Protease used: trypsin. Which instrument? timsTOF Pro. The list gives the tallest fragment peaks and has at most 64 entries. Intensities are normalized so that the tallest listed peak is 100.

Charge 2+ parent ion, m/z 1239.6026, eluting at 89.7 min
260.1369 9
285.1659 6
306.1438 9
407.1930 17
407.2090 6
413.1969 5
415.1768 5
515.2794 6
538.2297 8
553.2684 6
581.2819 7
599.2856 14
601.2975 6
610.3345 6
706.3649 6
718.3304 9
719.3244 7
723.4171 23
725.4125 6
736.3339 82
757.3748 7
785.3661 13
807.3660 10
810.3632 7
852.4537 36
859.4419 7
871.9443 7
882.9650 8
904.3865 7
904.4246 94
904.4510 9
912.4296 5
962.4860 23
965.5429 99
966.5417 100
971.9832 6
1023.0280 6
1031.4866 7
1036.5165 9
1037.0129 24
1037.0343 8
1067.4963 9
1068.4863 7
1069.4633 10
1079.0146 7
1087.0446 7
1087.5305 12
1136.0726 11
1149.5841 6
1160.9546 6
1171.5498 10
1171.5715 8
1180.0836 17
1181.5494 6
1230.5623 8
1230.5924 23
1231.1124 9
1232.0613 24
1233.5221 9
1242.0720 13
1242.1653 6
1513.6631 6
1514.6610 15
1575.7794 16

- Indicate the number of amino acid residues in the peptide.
  It contains 22 residues.

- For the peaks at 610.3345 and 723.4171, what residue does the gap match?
  With a residue mass of 113.0841, leucine or isoleucine (L/I) matches the gap of 113.0826.

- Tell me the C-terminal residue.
  Threonine, symbol T.

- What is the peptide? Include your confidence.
  AGRPLDLEIPYDAYPAPTMTWT
Confidence in the match: 99%

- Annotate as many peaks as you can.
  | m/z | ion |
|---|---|
| 306.1438 | y2 |
| 407.1930 | y3 |
| 538.2297 | y4 |
| 736.3339 | y6 |
| 807.3660 | y7 |
| 904.4246 | y8 |
| 1067.4963 | y9 |
| 1513.6631 | y13 |
| 285.1659 | b3 |
| 610.3345 | b6 |
| 723.4171 | b7 |
| 852.4537 | b8 |
| 965.5429 | b9 |
| 706.3649 | b13^2 |
| 871.9443 | b16^2 |
| 1036.5165 | b19^2 |
| 1087.0446 | b20^2 |
| 1180.0836 | b21^2 |
| 718.3304 | y6-H2O |
| 962.4860 | b18-NH3^2 |
| 1171.5715 | b21-NH3^2 |
| 1230.5924 | p-H2O^2 |
| 1231.1124 | p-NH3^2 |
| 599.2856 | internal PAPTMT |
| 966.5417 | b9 M+1 |